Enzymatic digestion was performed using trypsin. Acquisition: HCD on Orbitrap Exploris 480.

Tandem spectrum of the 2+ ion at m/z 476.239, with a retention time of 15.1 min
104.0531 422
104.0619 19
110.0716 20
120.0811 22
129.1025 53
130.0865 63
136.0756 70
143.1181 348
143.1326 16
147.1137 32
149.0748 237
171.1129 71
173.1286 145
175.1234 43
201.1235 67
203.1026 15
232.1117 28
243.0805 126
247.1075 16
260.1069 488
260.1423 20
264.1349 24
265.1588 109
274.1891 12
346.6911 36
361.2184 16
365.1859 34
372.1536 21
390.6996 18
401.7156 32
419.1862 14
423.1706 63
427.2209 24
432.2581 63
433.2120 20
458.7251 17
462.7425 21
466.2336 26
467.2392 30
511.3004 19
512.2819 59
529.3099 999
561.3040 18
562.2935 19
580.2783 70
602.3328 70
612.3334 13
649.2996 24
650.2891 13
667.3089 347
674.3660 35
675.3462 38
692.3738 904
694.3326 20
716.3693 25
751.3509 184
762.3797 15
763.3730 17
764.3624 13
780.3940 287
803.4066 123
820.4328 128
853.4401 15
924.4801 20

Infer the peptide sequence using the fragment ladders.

With m/z 476.239 and charge 2+, the precursor has a neutral mass of 950.463 Da.

y ladder, read from the C-terminal end, beginning with water plus a proton (19.018):
y2 274.1891: +255.1713 = a gap that may be R + V (this step gives no order)
y3 361.2184: +87.0293 = S
y4 432.2581: +71.0397 = A
y5 529.3099: +97.0518 = P
y6 692.3738: +163.0639 = Y
y7 820.4328: +128.0590 = Q
Going from the last y ion to the whole peptide (MH+): 131.04 = M

b series, N-terminal end first, starting from the mass of a proton (1.007):
b2 260.1069: +259.0996 = a gap that may be C + R, or M + Q (this step gives no order)
b3 423.1706: +163.0637 = Y

So far the sequence reads MQYPAS[255.1713 Da], with masses in place of the unread parts.

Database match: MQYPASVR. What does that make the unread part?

255.1713: VR, 255.170 by calculation
Its calculated mass is 950.464 Da, and the precursor gives 950.463.

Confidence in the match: probable
Fragment matches: 104.0531 (imm(M)); 136.0756 (imm(Y)); 232.1117 (a2+); 243.0805 (b2-NH3+); 260.1069 (b2+); 265.1588 (y5++); 274.1891 (y2+); 346.6911 (y6++); 361.2184 (y3+); 401.7156 (y7-H2O++); 423.1706 (b3+); 432.2581 (y4+); 467.2392 (precursor-H2O++); 511.3004 (y5-H2O+); 512.2819 (y5-NH3+); 529.3099 (y5+); 674.3660 (y6-H2O+); 675.3462 (y6-NH3+); 692.3738 (y6+); 803.4066 (y7-NH3+); 820.4328 (y7+)